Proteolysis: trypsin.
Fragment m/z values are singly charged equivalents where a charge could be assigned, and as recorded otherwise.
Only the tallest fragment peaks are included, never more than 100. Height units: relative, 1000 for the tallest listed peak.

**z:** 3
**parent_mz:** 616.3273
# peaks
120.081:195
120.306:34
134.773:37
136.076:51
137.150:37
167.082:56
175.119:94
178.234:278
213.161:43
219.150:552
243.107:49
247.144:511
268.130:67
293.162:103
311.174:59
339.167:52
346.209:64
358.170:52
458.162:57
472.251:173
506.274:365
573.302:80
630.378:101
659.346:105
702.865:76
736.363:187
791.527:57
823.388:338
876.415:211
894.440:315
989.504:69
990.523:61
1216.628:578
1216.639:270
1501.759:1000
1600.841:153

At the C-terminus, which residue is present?
R (arginine).

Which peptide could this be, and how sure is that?
1) FVVPSTPEQDKIPYAR, very strong, 99%

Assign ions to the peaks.
y1 +R 175.12 | y4 +PYA 506.27 | y8 990.52 | y10 +PE 1216.63 | y11^2 +T 659.35 | y12^2 +S 702.87 | y13 +P 1501.76 | y14 +V 1600.84 | b2 +FV 247.14 | b3 +V 346.21 | a2 219.15 | F immonium 120.08 | Y immonium 136.08

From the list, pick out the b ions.
b2 and b3.

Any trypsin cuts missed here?
The enzyme failed to cut after K11, giving a count of 1.

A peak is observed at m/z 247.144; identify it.
What appears at m/z 247.144 is b2, namely the first 2 residues (FV), charge 1+.

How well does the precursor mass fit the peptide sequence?
Since the calculated m/z is 616.3281, the error works out to -1.3 ppm.